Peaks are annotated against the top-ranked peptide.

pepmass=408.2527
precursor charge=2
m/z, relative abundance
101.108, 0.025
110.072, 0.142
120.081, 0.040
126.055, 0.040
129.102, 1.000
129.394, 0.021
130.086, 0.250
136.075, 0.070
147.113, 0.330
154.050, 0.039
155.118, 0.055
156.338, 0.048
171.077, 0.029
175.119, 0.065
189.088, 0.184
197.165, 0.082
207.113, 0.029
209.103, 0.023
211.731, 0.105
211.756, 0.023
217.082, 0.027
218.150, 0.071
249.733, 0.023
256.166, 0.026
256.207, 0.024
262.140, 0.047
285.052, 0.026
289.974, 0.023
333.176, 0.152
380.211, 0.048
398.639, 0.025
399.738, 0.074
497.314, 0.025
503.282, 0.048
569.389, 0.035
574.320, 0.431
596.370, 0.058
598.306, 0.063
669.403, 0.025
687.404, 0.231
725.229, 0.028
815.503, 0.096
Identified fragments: 101.108 -> a1, 129.102 -> y1-H2O, 130.086 -> y1-NH3, 147.113 -> y1, 256.166 -> int. IAA, 333.176 -> y3, 399.738 -> precursor-NH3 2+, 503.282 -> y5, 574.320 -> y6, 687.404 -> y7, 815.503 -> precursor
Proposed peptide: KIAAVGEK
Confidence: confident, 98%
Molecular formula: C36H66N10O11
Calculated monoisotopic mass: 814.4913 Da
Matched intensity: 63%
Bond coverage: 5 of 7
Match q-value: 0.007
Protein: Uroporphyrinogen-III synthase (hemD, P21248)
Position in protein: 92-99
Observed mass: 814.491 Da
Order not shown by the fragments: A4-V5, G6-E7

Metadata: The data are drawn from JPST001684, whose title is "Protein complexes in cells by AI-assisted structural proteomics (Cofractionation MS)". Organism: Bacillus subtilis subsp. subtilis str. 168. Recorded for this sample: strain: 168. Enzyme used for proteolysis: trypsin. These spectra were measured on Q Exactive.